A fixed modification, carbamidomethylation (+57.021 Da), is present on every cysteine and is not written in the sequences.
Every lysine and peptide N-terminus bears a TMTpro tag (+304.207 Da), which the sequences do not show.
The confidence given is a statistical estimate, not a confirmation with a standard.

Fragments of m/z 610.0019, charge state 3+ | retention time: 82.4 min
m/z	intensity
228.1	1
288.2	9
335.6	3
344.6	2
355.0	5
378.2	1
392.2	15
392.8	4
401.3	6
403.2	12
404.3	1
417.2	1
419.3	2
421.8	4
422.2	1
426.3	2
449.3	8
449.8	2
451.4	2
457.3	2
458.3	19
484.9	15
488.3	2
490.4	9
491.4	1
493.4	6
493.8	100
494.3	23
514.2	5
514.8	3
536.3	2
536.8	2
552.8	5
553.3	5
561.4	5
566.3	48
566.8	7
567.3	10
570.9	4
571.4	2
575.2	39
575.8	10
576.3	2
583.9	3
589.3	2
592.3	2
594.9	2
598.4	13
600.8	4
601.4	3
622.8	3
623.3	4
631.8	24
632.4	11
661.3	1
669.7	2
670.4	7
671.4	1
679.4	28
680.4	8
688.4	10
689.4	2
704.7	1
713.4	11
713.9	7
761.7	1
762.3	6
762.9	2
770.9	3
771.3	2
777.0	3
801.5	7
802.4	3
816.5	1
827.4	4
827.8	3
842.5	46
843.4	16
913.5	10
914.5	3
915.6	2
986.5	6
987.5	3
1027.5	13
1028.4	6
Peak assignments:
288.2 → y2 +IR
403.2 → y3 +D
566.3 → y4 +Y
679.4 → y5 +L
842.5 → y6 +Y
421.8 → y6 2+
913.5 → y7 +A
1027.5 → y8 +N
570.9 → y9 2+ +L
490.4 → b2 +NA
688.4 → b4 +PT
801.5 → b5 +L
458.3 → b6 2+ +N
986.5 → b7 +A
493.8 → b7 2+
575.2 → b8 2+ +Y
631.8 → b9 2+ +L
713.4 → b10 2+ +Y
770.9 → b11 2+ +D
484.9 → b7-H2O 2+
404.3 → y3 isotope
491.4 → b2 isotope
680.4 → y5 isotope
689.4 → b4 isotope
802.4 → b5 isotope
843.4 → y6 isotope
914.5 → y7 isotope
987.5 → b7 isotope
1028.4 → y8 isotope
Top candidate: NAPTLNAYLYDIR
Confidence in the match: 99%
Modifications: only the fixed ones; Chemical formula: C77[13C]7H131N19[15N]2O24; Calculated mass: 1826.9851 Da; Precursor mass error: -0.7 ppm; Matched intensity: 66%; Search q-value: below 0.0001; Measured neutral mass: 1826.984 Da; Stretches of unproven order: N1-A2, P3-T4, I12-R13

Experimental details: Biological source: Streptomyces formicae. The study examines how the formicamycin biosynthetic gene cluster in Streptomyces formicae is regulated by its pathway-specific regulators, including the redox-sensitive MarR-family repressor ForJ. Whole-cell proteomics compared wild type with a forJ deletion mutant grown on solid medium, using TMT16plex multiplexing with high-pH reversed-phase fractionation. Recorded for this sample: material: whole-cell biomass; medium: SFM agar; time: 5 days growth. The peptides come from proteins digested with trypsin. MS instrument: Orbitrap Eclipse | fragmentation: CID. Fragments were measured at unit resolution, so match them within 0.5 m/z.